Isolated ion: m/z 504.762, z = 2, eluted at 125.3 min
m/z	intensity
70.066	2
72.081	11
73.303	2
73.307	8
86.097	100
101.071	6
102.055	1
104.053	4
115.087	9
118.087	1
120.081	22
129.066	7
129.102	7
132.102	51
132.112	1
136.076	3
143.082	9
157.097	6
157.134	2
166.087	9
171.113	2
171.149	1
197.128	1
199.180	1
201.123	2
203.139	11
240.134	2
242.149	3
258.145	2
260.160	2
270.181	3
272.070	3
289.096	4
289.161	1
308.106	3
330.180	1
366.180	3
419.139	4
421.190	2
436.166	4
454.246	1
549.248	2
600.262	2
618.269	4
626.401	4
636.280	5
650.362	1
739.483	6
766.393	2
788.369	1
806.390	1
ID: QC[Carbamidomethyl]FLSLGAL
P(correct): 99%
Modifications: carbamidomethylation on C2
Chemical formula: C45H73N11O13S
Share of listed intensity explained: 70%
Cleavages seen: 7 of 8
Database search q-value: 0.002
Measured neutral mass: 1007.509 Da
Termini: one end was not made by the enzyme
Identified fragments: 86.097: imm(L/I), 101.071: a1, 120.081: imm(F), 129.066: internal-GA, 132.102: y1, 171.113: internal-LG, 201.123: internal-LS, 203.139: y2, 240.134: internal-SLG-18, 242.149: y3-18, 258.145: internal-SLG, 260.160: y3, 272.070: b2-17, 289.096: b2, 308.106: internal-C[Carbamidomethyl]F, 419.139: b3-17, 421.190: internal-C[Carbamidomethyl]FL, 436.166: b3, 549.248: b4, 618.269: b5-18, 636.280: b5, 788.369: b7-18, 806.390: b7

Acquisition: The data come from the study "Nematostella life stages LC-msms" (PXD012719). Sampled organism(s): Nematostella vectensis. The digestion used trypsin. Mass spectrometer Q Exactive, fragmentation HCD.